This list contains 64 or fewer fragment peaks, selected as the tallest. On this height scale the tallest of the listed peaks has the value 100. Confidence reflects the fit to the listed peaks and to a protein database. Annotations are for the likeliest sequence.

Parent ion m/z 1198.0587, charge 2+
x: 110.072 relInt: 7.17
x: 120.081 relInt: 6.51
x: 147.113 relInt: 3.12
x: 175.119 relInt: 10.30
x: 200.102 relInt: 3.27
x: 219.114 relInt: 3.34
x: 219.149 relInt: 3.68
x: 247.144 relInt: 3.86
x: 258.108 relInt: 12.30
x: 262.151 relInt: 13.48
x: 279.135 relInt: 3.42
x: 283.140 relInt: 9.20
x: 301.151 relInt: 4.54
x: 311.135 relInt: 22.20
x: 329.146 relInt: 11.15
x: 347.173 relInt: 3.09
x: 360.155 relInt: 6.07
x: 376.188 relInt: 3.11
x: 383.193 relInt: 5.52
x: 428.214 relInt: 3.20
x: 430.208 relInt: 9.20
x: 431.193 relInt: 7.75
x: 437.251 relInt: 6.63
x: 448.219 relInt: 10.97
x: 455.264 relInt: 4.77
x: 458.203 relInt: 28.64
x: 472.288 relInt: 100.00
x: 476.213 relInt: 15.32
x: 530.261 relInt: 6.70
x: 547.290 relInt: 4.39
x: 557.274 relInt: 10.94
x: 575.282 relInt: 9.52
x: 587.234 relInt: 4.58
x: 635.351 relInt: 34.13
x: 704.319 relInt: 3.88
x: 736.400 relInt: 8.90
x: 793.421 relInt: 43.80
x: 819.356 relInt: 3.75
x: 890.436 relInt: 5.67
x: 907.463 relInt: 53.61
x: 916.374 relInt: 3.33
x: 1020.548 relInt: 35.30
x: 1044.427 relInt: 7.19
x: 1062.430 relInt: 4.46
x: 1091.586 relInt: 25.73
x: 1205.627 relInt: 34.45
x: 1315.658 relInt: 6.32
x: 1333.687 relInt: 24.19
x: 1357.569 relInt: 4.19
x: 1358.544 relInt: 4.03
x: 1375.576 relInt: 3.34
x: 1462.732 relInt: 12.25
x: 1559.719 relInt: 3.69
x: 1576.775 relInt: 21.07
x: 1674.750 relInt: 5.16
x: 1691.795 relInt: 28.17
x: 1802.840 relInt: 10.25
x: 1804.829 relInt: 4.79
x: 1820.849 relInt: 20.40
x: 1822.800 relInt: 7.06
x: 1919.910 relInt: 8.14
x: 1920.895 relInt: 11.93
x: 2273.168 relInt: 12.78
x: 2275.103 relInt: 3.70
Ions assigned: 175.119: y1, 262.151: y2, 472.288: y4, 635.351: y5, 736.400: y6, 793.421: y7, 907.463: y8, 1020.548: y9, 1091.586: y10, 1205.627: y11, 1333.687: y12, 1462.732: y13, 1576.775: y14, 1691.795: y15, 1820.849: y16, 1919.910: y17, 258.108: b3, 329.146: b4, 476.213: b5, 575.282: b6, 704.319: b7, 819.356: b8, 1062.430: b10, 1375.576: b13, 455.264: y4-NH3, 890.436: y8-NH3, 1802.840: y16-H2O, 311.135: b4-H2O, 458.203: b5-H2O, 557.274: b6-H2O, 916.374: b9-NH3, 1044.427: b10-H2O, 1357.569: b13-H2O, 1358.544: b13-NH3, 301.151: a4, 448.219: a5, 547.290: a6, 200.102: int(GAA), 219.114: int(AF), 219.149: int(FV-CO), 247.144: int(FV), 347.173: int(GAAF), 376.188: int(FVE), 120.081: Imm-F
Peptide candidates:
* EGAAFVEDNEQNALNGTYPLSR - very strong
Chemical formula: C102H155N29O38
Theoretical neutral mass: 2394.1088 Da
Precursor error: -2.5 ppm
Explained intensity: 84%
Bond coverage: 18 of 21
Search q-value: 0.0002
Precursor neutral mass: 2394.103 Da

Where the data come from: The protease here was trypsin. Fragments with a clear isotope pattern were recalculated as singly charged ions.